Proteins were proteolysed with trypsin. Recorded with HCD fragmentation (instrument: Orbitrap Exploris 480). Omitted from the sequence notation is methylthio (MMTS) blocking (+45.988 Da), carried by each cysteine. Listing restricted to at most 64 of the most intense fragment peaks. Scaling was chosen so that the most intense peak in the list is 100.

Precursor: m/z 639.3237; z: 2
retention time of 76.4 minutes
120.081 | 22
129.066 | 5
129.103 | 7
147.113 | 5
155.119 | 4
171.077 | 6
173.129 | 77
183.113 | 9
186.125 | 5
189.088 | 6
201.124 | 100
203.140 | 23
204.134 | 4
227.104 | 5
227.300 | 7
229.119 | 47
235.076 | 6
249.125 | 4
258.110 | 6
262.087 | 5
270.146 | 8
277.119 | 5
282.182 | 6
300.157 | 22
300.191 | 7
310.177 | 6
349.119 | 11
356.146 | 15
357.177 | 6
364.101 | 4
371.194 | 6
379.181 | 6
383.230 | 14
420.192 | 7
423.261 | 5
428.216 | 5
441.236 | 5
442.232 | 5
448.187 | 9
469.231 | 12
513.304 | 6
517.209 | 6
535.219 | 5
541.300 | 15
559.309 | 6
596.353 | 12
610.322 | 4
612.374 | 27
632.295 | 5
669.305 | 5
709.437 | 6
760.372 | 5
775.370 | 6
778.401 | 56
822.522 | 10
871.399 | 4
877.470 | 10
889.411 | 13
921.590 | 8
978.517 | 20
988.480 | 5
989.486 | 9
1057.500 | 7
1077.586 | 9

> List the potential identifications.
1. VEAAGLSM(ox)NVSLA	99%

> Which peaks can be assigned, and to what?
201.124 is a2; 203.140 is y2; 229.119 is b2; 282.182 is int VSL-H2O; 300.157 is b3; 300.191 is int VSL; 349.119 is int SM(ox)N; 371.194 is b4; 428.216 is b5; 448.187 is int SM(ox)NV; 513.304 is a6; 541.300 is b6; 610.322 is b7-H2O; 775.370 is b8; 871.399 is b9-H2O; 889.411 is b9; 988.480 is b10; 1057.500 is b11-H2O